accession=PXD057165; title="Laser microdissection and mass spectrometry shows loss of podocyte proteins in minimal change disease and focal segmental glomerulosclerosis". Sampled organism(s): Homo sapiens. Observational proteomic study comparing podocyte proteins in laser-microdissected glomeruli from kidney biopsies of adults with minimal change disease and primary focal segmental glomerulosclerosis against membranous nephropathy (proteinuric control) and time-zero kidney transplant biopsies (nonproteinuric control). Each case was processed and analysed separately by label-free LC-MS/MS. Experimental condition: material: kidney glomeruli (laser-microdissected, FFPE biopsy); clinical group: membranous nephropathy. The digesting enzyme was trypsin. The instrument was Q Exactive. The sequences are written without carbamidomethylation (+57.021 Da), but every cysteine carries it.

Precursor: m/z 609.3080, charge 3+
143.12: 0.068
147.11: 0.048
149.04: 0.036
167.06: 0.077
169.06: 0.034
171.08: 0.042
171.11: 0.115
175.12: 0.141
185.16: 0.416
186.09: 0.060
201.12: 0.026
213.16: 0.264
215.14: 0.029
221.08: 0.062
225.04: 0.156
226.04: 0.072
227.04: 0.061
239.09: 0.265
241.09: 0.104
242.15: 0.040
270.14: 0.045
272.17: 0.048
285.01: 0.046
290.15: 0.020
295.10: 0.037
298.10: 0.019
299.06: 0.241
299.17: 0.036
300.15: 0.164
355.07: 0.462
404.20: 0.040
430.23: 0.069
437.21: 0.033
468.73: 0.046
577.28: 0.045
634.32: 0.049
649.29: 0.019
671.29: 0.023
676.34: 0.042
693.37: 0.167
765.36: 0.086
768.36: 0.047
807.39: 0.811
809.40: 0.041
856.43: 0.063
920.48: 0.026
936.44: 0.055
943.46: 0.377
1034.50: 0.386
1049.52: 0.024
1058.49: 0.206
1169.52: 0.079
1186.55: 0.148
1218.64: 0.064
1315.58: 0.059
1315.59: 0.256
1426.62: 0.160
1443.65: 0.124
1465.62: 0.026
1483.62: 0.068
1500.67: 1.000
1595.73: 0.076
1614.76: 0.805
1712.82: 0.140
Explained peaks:
143.12,int LG-CO
171.11,int LG
175.12,y1
185.16,a2
186.09,int GQ
213.16,b2
290.15,y2
299.17,int LGQ
437.21,y3
649.29,y11-H2O^2
676.34,y6-NH3
693.37,y6
807.39,y14^2
856.43,y7
943.46,y8
1058.49,y9
1169.52,y10-NH3
1186.55,y10
1315.59,y11
1426.62,y12-NH3
1443.65,y12
1500.67,y13
1595.73,y14-H2O
1712.82,y15
Best hit: IVLGQEQDSYGGK[Methyl]FDR
Certainty: high, 85%
Could also be: anything else, very low, 15%
Chemical formula: C80H124N22O27; Theoretical neutral mass: 1824.9006 Da; Precursor error: +0.8 ppm; Backbone bonds with an ion: 13 of 15; From protein: Serum amyloid P-component (APCS, P02743); Location: 150-165; Taxon: Homo sapiens